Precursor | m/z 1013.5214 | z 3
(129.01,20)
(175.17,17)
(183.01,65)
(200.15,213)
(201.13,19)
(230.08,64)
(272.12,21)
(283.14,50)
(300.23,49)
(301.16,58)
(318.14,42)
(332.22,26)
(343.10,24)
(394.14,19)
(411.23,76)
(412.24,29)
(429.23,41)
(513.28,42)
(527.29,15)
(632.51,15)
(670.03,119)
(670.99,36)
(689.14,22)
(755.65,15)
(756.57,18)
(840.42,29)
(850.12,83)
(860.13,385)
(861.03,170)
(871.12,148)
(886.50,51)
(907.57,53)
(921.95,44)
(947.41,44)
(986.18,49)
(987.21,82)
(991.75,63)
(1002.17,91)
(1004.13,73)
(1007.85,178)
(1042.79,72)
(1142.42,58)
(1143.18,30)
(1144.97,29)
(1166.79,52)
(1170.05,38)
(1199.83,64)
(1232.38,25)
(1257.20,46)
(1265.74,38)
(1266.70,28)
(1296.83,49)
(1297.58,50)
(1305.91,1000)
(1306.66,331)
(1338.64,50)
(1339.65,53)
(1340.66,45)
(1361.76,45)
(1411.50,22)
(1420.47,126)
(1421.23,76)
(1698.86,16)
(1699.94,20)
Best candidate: AQTQPDDQAIQAGSTQGLQEGVLVRDGKK
Certainty: 0.99
Modified residues: none | Chemical formula: C126H212N40O47 | Precursor error: -0.2 ppm | Bonds covered: 11 of 28 | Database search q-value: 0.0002 | Organism: Mus musculus
Peak annotations: 183.01 [b_2-NH3] | 200.15 [b_2] | 283.14 [b_3-H2O] | 301.16 [b_3] | 332.22 [y_3] | 411.23 [b_4-H2O] | 840.42 [b_17-H2O^2] | 871.12 [y_25^3] | 886.50 [y_17^2] | 921.95 [y_18^2] | 947.41 [y_27^3] | 986.18 [y_19^2] | 1007.85 [precursor-H2O^3] | 1042.79 [y_20^2] | 1142.42 [y_22^2] | 1199.83 [y_23^2] | 1257.20 [y_24^2] | 1305.91 [y_25^2] | 1306.66 [b_13-H2O] | 1420.47 [y_27^2]

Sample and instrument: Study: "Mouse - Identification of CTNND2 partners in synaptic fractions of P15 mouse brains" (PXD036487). Organism(s): Mus musculus. Digestion: trypsin. Data were collected with HCD fragmentation on Orbitrap Fusion. Expect fragment mass errors of up to 0.5 m/z.